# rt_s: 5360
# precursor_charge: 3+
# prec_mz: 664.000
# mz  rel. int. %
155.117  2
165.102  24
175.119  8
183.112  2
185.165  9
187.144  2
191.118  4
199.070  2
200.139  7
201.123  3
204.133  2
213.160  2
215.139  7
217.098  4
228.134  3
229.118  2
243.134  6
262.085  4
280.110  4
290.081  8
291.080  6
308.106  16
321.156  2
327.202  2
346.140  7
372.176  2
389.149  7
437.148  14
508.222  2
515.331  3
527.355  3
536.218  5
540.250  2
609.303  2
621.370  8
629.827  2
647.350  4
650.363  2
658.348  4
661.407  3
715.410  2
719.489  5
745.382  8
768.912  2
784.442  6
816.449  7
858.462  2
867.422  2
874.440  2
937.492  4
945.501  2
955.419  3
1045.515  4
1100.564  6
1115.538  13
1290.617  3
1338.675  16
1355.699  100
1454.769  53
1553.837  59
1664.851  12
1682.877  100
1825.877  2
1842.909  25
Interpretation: FC[+57.0215]EVVPGRNDTAENLLR (99%)
Theoretical neutral mass: 1988.9738 Da
Backbone bonds with an ion: 10 of 16
Observed mass: 1988.978 Da
Marked peaks:
175.119 → y1
200.139 → internal-NL-CO
201.123 → internal-EV-CO
228.134 → internal-NL
229.118 → internal-EV
262.085 → internal-C[+57.0215]E-CO
280.110 → a2
290.081 → internal-C[+57.0215]E
308.106 → b2
389.149 → internal-C[+57.0215]EV
437.148 → b3
508.222 → a4
515.331 → y4
536.218 → b4
540.250 → internal-PGRND
629.827 → y11++
715.410 → y6
768.912 → y14-NH3++
816.449 → y7
1338.675 → y12-NH3
1355.699 → y12
1454.769 → y13
1553.837 → y14
1682.877 → y15
1825.877 → y16-NH3
1842.909 → y16

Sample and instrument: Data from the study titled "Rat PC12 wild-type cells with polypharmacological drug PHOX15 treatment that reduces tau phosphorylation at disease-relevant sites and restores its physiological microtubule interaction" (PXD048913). This one is from Rattus norvegicus. The sample was digested using trypsin. Run on Q Exactive.